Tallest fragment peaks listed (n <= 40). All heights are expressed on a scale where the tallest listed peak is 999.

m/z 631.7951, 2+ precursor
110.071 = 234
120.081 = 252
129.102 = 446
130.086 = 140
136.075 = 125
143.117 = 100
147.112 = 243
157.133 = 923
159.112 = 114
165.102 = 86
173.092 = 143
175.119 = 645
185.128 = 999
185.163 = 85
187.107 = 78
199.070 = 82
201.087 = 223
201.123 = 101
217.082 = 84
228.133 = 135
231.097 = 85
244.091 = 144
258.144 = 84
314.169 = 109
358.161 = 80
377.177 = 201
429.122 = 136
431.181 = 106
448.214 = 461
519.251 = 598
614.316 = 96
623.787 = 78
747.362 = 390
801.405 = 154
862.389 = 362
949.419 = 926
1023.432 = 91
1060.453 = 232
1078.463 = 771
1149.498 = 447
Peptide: LAESDDLAASDR
Est. probability: 0.99
Chemical formula: C50H83N15O23
Precursor error: -2.4 ppm
Matched intensity: 70%
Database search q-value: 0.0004
Stretches of unproven order: D6-L7, S10-D11
Assignments:
110.071 = 234 [unknown]
120.081 = 252 [unknown]
129.102 = 446 [unknown]
130.086 = 140 [unknown]
136.075 = 125 [unknown]
143.117 = 100 [unknown]
147.112 = 243 [unknown]
157.133 = 923 [a2]
159.112 = 114 [unknown]
165.102 = 86 [unknown]
173.092 = 143 [internal AE-CO]
175.119 = 645 [y1]
185.128 = 999 [b2]
185.163 = 85 [unknown]
187.107 = 78 [unknown]
199.070 = 82 [internal ES-H2O]
201.087 = 223 [internal AE]
201.123 = 101 [unknown]
217.082 = 84 [internal ES]
228.133 = 135 [unknown]
231.097 = 85 [unknown]
244.091 = 144 [unknown]
258.144 = 84 [unknown]
314.169 = 109 [b3]
358.161 = 80 [unknown]
377.177 = 201 [y3]
429.122 = 136 [unknown]
431.181 = 106 [unknown]
448.214 = 461 [y4]
519.251 = 598 [y5]
614.316 = 96 [unknown]
623.787 = 78 [unknown]
747.362 = 390 [y7]
801.405 = 154 [unknown]
862.389 = 362 [y8]
949.419 = 926 [y9]
1023.432 = 91 [unknown]
1060.453 = 232 [y10-H2O]
1078.463 = 771 [y10]
1149.498 = 447 [y11]

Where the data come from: Cleaved with trypsin. These are HCD spectra acquired on Orbitrap Exploris 480.